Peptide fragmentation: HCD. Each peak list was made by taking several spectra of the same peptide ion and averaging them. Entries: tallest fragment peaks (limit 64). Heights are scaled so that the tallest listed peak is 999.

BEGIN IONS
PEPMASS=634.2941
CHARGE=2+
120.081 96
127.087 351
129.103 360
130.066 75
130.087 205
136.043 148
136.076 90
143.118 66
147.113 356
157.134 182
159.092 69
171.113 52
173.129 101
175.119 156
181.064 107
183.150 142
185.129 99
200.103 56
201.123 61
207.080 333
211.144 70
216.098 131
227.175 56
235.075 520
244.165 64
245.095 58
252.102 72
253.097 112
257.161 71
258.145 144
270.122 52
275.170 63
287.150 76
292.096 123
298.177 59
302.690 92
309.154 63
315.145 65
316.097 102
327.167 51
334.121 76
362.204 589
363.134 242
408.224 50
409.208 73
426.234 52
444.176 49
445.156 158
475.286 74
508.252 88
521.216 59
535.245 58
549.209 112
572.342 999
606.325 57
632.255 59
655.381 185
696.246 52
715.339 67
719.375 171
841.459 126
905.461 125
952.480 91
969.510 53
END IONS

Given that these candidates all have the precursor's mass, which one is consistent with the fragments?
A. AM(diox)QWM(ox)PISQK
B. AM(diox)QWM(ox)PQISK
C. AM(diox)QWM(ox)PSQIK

Option A.

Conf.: 99%
Fragment assignments: 147.113 is y1, 275.170 is y2, 362.204 is y3, 475.286 is y4, 572.342 is y5, 719.375 is y6, 905.461 is y7, 235.075 is b2, 363.134 is b3, 549.209 is b4, 696.246 is b5, 129.103 is y1-H2O, 130.087 is y1-NH3, 257.161 is y2-H2O, 258.145 is y2-NH3, 655.381 is y6-CH4SO, 841.459 is y7-CH4SO, 969.510 is y8-CH4SO, 508.252 is y8-H2O^2+, 632.255 is b5-CH4SO, 207.080 is a2, 521.216 is a4, 173.129 is int(IS-CO), 183.150 is int(PI-CO), 201.123 is int(IS), 211.144 is int(PI), 216.098 is int(SQ), 245.095 is int(M(ox)P), 287.150 is int(QW-CO), 292.096 is int(M(diox)Q), 298.177 is int(PIS), 315.145 is int(QW), 334.121 is int(WM(ox)), 426.234 is int(PISQ), 159.092 is imm W